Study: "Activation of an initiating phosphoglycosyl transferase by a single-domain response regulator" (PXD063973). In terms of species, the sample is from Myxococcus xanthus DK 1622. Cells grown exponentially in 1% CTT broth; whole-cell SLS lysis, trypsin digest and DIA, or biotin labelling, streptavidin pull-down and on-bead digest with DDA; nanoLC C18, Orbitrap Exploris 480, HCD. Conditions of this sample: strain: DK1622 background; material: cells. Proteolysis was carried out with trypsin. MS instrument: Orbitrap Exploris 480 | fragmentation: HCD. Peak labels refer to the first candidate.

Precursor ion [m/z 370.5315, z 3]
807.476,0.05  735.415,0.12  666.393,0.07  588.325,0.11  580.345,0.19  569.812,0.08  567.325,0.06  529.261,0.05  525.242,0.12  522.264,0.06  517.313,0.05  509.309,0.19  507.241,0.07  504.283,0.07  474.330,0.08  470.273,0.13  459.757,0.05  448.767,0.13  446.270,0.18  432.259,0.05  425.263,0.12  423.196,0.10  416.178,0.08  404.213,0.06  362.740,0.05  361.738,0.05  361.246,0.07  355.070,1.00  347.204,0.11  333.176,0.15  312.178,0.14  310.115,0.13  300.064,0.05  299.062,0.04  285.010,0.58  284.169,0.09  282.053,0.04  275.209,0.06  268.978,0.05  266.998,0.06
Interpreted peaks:
b3+: 310.115
y2+: 312.178
b4+: 423.196
y3+: 425.263
b5+: 522.264
y4+: 588.325
Best match: GHDIVYIHR - very likely
Precursor error: -4.6 ppm | Backbone bonds with an ion: 5 of 8 | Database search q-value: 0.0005 | Protein: Glycosyl transferase, group 2 (MXAN_5740, Q1D0E6) | Observed mass: 1108.573 Da
Further peaks fit a co-eluting peptide: TAENIASFKK, 3+, precursor 370.21. Ions: y2+ 275.209, b4+ 416.178, y4+ 509.309, b5+ 529.261, y5+ 580.345, y7+ 807.476